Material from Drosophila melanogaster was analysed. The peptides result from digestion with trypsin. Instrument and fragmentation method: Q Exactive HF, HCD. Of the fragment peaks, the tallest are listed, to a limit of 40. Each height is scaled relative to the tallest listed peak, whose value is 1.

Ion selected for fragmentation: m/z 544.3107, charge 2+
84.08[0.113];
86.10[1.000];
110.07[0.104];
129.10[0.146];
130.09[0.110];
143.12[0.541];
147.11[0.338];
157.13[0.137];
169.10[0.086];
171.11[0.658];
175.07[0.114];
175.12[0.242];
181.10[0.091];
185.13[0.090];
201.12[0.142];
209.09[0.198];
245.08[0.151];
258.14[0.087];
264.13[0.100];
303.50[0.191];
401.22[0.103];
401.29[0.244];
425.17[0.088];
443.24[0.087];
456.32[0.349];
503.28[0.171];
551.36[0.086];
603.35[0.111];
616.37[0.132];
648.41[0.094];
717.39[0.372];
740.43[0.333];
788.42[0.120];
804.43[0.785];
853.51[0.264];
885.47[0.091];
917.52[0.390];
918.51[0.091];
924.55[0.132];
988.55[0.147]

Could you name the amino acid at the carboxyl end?
K (lysine).

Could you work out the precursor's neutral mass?
1086.607 Da; that is (m/z − 1.00728) times 2.

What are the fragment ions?
147.11 y1 +K, 456.32 y4 +PVI, 603.35 y5 +M(+15.99), 717.39 y6 +N, 804.43 y7 +S, 917.52 y8 +L, 988.55 y9 +A, 171.11 b2 +VA, 129.10 y1-18, 130.09 y1-17, 740.43 y7-64, 924.55 y9-64, 143.12 a2, 157.13 internal AL-28, 185.13 internal AL, 201.12 internal LS, 84.08 Imm-K-17, 86.10 Imm-L/I

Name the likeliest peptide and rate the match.
1) VALSNM(+15.99)PVIK (confidence 99%)

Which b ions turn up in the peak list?
b2.

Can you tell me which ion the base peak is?
The peak at m/z 86.10 is Imm-L/I: the immonium ion of leucine or isoleucine.

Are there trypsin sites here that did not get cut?
No, none.

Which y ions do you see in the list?
y1, y4, y5, y6, y7, y8 and y9.